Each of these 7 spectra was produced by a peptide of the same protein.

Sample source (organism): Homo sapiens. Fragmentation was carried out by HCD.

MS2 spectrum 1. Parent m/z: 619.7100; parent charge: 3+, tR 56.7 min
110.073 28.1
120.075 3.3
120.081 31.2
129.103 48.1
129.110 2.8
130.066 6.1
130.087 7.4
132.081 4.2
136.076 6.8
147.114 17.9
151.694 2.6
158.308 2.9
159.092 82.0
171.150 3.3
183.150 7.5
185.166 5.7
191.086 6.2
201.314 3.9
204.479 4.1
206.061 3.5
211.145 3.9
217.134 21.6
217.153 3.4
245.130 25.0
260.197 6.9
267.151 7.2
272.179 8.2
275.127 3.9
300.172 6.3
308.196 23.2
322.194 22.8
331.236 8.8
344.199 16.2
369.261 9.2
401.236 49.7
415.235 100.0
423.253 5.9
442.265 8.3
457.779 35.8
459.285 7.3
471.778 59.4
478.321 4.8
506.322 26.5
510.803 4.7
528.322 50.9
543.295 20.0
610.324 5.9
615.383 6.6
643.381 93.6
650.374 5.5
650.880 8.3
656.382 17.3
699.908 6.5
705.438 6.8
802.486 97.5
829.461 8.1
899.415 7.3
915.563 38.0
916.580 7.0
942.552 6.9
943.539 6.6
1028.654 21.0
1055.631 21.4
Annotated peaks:
m/z 147.114: y1 +K
m/z 260.197: y2 +L
m/z 331.236: y3 +A
m/z 705.438: y6 +FVQ
m/z 802.486: y7 +P
m/z 915.563: y8 +L
m/z 1028.654: y9 +I
m/z 369.261: b3 +VLR
m/z 506.322: b4 +H
m/z 643.381: b5 +H
m/z 322.194: b5(2+)
m/z 829.461: b6 +W
m/z 415.235: b6(2+)
m/z 942.552: b7 +I
m/z 471.778: b7(2+)
m/z 1055.631: b8 +L
m/z 528.322: b8(2+)
m/z 650.374: b10(2+) +PF
m/z 699.908: b11(2+) +V
m/z 129.103: y1-18
m/z 130.087: y1-17
m/z 442.265: y4-17
m/z 185.166: a2
m/z 615.383: a5
m/z 183.150: internal LP-28
m/z 211.145: internal LP
m/z 217.134: internal PF-28
m/z 245.130: internal PF
m/z 272.179: internal WI-28
m/z 275.127: internal HH
m/z 300.172: internal WI
m/z 344.199: internal PFV
m/z 543.295: internal PFVQA
m/z 656.382: internal PFVQAL
m/z 110.073: imm H
m/z 120.081: imm F
m/z 159.092: imm W
m/z 650.880: b10(2+) M+1
Best candidate: VLRHHWILPFVQALK 99%

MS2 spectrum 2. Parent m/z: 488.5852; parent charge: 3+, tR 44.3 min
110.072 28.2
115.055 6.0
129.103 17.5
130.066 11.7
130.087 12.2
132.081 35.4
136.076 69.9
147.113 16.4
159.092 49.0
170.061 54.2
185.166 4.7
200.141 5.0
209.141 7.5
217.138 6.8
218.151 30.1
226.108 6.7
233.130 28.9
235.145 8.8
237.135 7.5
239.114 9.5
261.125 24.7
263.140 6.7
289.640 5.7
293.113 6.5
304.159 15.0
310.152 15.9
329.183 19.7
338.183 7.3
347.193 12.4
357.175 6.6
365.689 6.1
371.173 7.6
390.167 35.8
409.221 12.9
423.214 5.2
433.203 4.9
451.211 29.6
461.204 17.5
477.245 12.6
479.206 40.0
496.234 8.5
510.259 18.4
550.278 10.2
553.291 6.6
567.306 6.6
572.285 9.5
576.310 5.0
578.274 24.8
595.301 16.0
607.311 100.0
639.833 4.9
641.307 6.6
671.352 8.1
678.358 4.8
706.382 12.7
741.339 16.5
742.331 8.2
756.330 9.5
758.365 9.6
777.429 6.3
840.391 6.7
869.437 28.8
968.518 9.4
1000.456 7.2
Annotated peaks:
m/z 147.113: y1 +K
m/z 218.151: y2 +A
m/z 347.193: y3 +E
m/z 510.259: y4 +Y
m/z 607.311: y5 +P
m/z 304.159: y5(2+)
m/z 706.382: y6 +V
m/z 869.437: y7 +Y
m/z 968.518: y8 +V
m/z 553.291: y9(2+) +H
m/z 496.234: b4
m/z 595.301: b5 +V
m/z 758.365: b6 +Y
m/z 129.103: y1-18
m/z 130.087: y1-17
m/z 200.141: y2-18
m/z 329.183: y3-18
m/z 550.278: b9-18(2+)
m/z 567.306: a5
m/z 209.141: internal HV-28
m/z 233.130: internal PY-28
m/z 235.145: internal VY-28
m/z 237.135: internal HV
m/z 239.114: internal TH
m/z 261.125: internal PY
m/z 263.140: internal VY
m/z 293.113: internal YE
m/z 310.152: internal ATH
m/z 338.183: internal THV
m/z 390.167: internal PYE
m/z 409.221: internal ATHV
m/z 461.204: internal PYEA
m/z 110.072: imm H
m/z 136.076: imm Y
m/z 159.092: imm W
Best candidate: WATHVYVPYEAK 99%

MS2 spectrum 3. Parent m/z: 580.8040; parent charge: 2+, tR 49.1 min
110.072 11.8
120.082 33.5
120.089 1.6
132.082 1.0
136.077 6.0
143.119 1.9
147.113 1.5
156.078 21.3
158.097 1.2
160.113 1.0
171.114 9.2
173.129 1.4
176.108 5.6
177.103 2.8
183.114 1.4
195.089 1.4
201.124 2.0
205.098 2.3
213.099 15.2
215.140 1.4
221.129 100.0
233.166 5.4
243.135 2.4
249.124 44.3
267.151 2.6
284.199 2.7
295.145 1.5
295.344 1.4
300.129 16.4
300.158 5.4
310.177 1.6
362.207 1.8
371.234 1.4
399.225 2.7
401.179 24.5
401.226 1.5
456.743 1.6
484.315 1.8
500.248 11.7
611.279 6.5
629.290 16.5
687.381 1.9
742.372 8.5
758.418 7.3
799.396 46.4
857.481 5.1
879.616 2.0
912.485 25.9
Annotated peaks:
m/z 156.078: y1 +H
m/z 213.099: y2 +G
m/z 300.129: y3 +S
m/z 401.179: y4 +T
m/z 500.248: y5 +V
m/z 629.290: y6 +E
m/z 742.372: y7 +L
m/z 799.396: y8 +G
m/z 912.485: y9 +I
m/z 456.743: y9(2+)
m/z 249.124: b2 +TF
m/z 362.207: b3 +I
m/z 195.089: y2-18
m/z 611.279: y6-18
m/z 401.226: b4-18
m/z 221.129: a2
m/z 143.119: internal IG-28
m/z 171.114: internal IG
m/z 173.129: internal VT-28
m/z 183.114: internal VT-18
m/z 201.124: internal VT
m/z 215.140: internal LE-28
m/z 243.135: internal LE
m/z 284.199: internal IGL
m/z 300.158: internal GLE
m/z 399.225: internal GLEV
m/z 110.072: imm H
m/z 120.082: imm F
Best candidate: TFIGLEVTSGH 99%

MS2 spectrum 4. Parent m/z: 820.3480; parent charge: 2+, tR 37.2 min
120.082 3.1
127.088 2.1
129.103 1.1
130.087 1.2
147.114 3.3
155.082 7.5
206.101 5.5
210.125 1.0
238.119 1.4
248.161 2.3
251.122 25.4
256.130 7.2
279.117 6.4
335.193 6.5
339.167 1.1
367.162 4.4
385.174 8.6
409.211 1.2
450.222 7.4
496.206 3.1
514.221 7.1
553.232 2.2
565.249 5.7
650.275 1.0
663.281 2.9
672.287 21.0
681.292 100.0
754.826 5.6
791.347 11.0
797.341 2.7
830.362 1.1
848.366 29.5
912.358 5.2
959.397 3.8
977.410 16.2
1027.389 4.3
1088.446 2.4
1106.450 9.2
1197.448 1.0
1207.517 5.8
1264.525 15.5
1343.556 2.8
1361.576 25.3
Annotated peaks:
m/z 147.114: y1 +K
m/z 248.161: y2 +T
m/z 335.193: y3 +S
m/z 450.222: y4 +D
m/z 565.249: y5 +D
m/z 791.347: y7 +PE
m/z 848.366: y8 +G
m/z 977.410: y9 +E
m/z 1106.450: y10 +E
m/z 1264.525: y12 +GT
m/z 1361.576: y13 +P
m/z 681.292: y13(2+)
m/z 754.826: y14(2+) +F
m/z 279.117: b2 +MF
m/z 663.281: b6
m/z 129.103: y1-18
m/z 130.087: y1-17
m/z 830.362: y8-18
m/z 959.397: y9-18
m/z 1088.446: y10-18
m/z 1343.556: y13-18
m/z 672.287: y13-18(2+)
m/z 251.122: a2
m/z 127.088: internal PG-28
m/z 155.082: internal PG
m/z 238.119: internal PGT-18
m/z 256.130: internal PGT
m/z 385.174: internal PGTE
m/z 120.082: imm F
Best candidate: MFPGTEEGPEDDSTK 99%

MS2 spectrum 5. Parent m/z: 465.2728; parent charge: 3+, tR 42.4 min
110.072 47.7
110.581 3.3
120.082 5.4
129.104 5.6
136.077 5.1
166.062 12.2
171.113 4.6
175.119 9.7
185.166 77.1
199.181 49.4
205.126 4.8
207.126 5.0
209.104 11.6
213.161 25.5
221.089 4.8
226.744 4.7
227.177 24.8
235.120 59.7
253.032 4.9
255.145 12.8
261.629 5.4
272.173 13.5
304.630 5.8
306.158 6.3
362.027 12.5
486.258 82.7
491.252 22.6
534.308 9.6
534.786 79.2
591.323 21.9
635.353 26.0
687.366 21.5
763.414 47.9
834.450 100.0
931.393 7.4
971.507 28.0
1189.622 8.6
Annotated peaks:
m/z 175.119: y1 +R
m/z 272.173: y2 +P
m/z 534.308: y4 +YV
m/z 635.353: y5 +T
m/z 763.414: y6 +Q
m/z 834.450: y7 +A
m/z 971.507: y8 +H
m/z 486.258: y8(2+)
m/z 534.786: y9(2+) +P
m/z 591.323: y10(2+) +L
m/z 213.161: b2 +VL
m/z 255.145: y2-17
m/z 185.166: a2
m/z 199.181: internal LL-28
m/z 207.126: internal PH-28
m/z 209.104: internal HA
m/z 227.177: internal LL
m/z 235.120: internal PH
m/z 306.158: internal PHA
m/z 110.072: imm H
m/z 136.077: imm Y
Best candidate: VLLPHAQTYVPR 99%

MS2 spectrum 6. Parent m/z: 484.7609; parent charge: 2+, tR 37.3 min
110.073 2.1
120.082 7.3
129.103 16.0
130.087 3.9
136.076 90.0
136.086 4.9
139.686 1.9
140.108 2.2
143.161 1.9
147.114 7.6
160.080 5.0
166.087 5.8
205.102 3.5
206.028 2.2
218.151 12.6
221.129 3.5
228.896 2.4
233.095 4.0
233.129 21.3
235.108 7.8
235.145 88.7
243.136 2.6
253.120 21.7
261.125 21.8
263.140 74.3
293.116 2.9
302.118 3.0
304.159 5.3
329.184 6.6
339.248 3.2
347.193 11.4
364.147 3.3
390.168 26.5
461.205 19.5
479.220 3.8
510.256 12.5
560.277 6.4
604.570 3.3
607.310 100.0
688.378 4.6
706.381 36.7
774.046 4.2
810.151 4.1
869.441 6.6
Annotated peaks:
m/z 147.114: y1 +K
m/z 218.151: y2 +A
m/z 347.193: y3 +E
m/z 510.256: y4 +Y
m/z 607.310: y5 +P
m/z 304.159: y5(2+)
m/z 706.381: y6 +V
m/z 869.441: y7 +Y
m/z 263.140: b2 +VY
m/z 129.103: y1-18
m/z 130.087: y1-17
m/z 329.184: y3-18
m/z 688.378: y6-18
m/z 235.145: a2
m/z 233.129: internal PY-28
m/z 261.125: internal PY
m/z 293.116: internal YE
m/z 390.168: internal PYE
m/z 461.205: internal PYEA
m/z 136.076: imm Y
Best candidate: VYVPYEAK 99%

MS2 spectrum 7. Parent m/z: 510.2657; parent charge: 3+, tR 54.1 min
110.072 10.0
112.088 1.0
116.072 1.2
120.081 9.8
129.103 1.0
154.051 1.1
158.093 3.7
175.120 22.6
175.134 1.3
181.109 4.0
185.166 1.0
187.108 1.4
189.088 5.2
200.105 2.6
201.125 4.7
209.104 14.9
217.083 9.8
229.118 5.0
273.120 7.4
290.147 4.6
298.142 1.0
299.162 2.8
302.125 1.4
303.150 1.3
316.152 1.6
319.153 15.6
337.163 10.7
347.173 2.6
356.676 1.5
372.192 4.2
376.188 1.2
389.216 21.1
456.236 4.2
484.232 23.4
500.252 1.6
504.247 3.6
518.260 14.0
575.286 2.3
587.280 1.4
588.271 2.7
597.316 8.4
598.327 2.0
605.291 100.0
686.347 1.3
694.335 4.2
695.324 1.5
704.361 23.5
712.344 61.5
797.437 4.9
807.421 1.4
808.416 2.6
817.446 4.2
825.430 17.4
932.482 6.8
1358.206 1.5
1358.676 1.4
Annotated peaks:
m/z 175.120: y1 +R
m/z 290.147: y2 +D
m/z 389.216: y3 +V
m/z 518.260: y4 +E
m/z 605.291: y5 +S
m/z 303.150: y5(2+)
m/z 704.361: y6 +V
m/z 817.446: y7 +L
m/z 209.104: b2 +HA
m/z 337.163: b3 +Q
m/z 484.232: b4 +F
m/z 597.316: b5 +L
m/z 299.162: b5(2+)
m/z 712.344: b6 +D
m/z 356.676: b6(2+)
m/z 825.430: b7 +L
m/z 158.093: y1-17
m/z 273.120: y2-17
m/z 372.192: y3-17
m/z 500.252: y4-18
m/z 587.280: y5-18
m/z 588.271: y5-17
m/z 686.347: y6-18
m/z 319.153: b3-18
m/z 694.335: b6-18
m/z 695.324: b6-17
m/z 807.421: b7-18
m/z 181.109: a2
m/z 456.236: a4
m/z 797.437: a7
m/z 187.108: internal VS
m/z 189.088: internal SE-28
m/z 200.105: internal AQ
m/z 201.125: internal LD-28
m/z 217.083: internal SE
m/z 229.118: internal LD
m/z 298.142: internal VSE-18
m/z 316.152: internal VSE
m/z 347.173: internal AQF
m/z 376.188: internal FLD
m/z 504.247: internal QFLD
m/z 110.072: imm H
m/z 112.088: imm R-17
m/z 120.081: imm F
Best candidate: HAQFLDLVSEVDR 99%

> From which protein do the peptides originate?
U6 snRNA phosphodiesterase 1 (USB1, Q9BQ65).

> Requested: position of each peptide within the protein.
MFPGTEEGPEDDSTK (52-66), WATHVYVPYEAK (81-92), VYVPYEAK (85-92), VLLPHAQTYVPR (101-112), VLRHHWILPFVQALK (128-142), TFIGLEVTSGH (169-179), HAQFLDLVSEVDR (179-191).

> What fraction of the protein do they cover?
The covered part amounts to 77 of 265 residues (29%).